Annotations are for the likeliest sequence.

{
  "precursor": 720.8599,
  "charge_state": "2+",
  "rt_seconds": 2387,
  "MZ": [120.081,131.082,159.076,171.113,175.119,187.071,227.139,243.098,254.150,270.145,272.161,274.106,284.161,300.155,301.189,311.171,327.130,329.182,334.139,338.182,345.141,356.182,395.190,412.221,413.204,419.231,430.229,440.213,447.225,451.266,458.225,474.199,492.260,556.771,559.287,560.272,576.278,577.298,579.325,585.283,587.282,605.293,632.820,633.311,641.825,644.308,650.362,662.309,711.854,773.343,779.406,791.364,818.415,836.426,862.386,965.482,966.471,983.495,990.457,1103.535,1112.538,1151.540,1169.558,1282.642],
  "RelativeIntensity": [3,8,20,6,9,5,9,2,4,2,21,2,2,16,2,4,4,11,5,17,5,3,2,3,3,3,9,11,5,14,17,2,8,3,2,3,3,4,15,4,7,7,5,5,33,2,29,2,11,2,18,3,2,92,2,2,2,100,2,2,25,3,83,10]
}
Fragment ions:
y1 175.119
y2 338.182
y3 451.266
y4 579.325
y5 650.362
y6 779.406
y7 836.426
y8 983.495
y9 1112.538
y9^2 556.771
y10 1169.558
y10^2 585.283
y11 1282.642
y11^2 641.825
b2 159.076
b3 272.161
b4 329.182
b5 458.225
b6 605.293
b7 662.309
b8 791.364
b10 990.457
b11 1103.535
y7-H2O 818.415
y8-H2O 965.482
y8-NH3 966.471
y10-H2O 1151.540
y10-H2O^2 576.278
y11-H2O^2 632.820
y11-NH3^2 633.311
b3-H2O 254.150
b4-H2O 311.171
b5-H2O 440.213
b6-H2O 587.282
b7-H2O 644.308
b8-H2O 773.343
a2 131.082
a4 301.189
a5 430.229
a6 577.298
prec-H2O^2 711.854
internal LG 171.113
internal GE 187.071
internal LGE 300.155
internal GEF 334.139
internal LGEF 447.225
F immonium 120.081
Putative IDs:
1. SALGEFGEAQLYR: 0.99
Mass error: +0.5 ppm | Matched intensity: 92% | Bond coverage: 11 of 12 | Order taken from the database: S1-A2

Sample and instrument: Ion dissociation was performed by HCD. The peptides are synthetic standards.